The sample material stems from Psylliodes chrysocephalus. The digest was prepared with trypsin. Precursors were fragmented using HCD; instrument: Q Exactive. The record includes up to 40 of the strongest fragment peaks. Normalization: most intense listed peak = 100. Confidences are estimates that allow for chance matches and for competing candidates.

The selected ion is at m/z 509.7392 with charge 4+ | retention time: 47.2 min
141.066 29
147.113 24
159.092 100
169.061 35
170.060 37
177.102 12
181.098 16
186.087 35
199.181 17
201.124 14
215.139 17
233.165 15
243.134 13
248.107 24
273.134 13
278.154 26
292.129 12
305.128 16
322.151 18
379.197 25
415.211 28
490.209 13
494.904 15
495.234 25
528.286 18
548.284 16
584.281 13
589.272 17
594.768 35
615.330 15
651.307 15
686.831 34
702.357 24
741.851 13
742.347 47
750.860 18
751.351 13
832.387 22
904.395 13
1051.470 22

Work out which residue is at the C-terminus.
K (lysine).

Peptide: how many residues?
16 residues in total.

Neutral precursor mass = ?
(m/z − 1.00728) × 4 = 2034.928 Da.

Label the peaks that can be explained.
y1 +K (147.113), y2 +M (278.154), y3 +H (415.211), y5 +SI (615.330), y7 +C[Carbamidomethyl]E (904.395), y8 +F (1051.470), y9^2 +H (594.768), y10^2 +L (651.307), y11^2 +A (686.831), y12^2 +E (751.351), b2 +AN (186.087), y12-18^2 (742.347), b2-17 (169.061), SI internal (201.124), Imm-W (159.092)

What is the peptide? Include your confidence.
ANWYEALHFC[Carbamidomethyl]ESIHMK
ID confidence: very likely, 90%

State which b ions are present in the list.
b2.

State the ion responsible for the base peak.
That's Imm-W at m/z 159.092, in other words the immonium ion of tryptophan.

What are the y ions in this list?
y1, y2, y3, y5, y7, y8, y9, y10, y11 and y12.

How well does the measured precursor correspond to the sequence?
Calc. m/z 509.7343, error +9.6 ppm.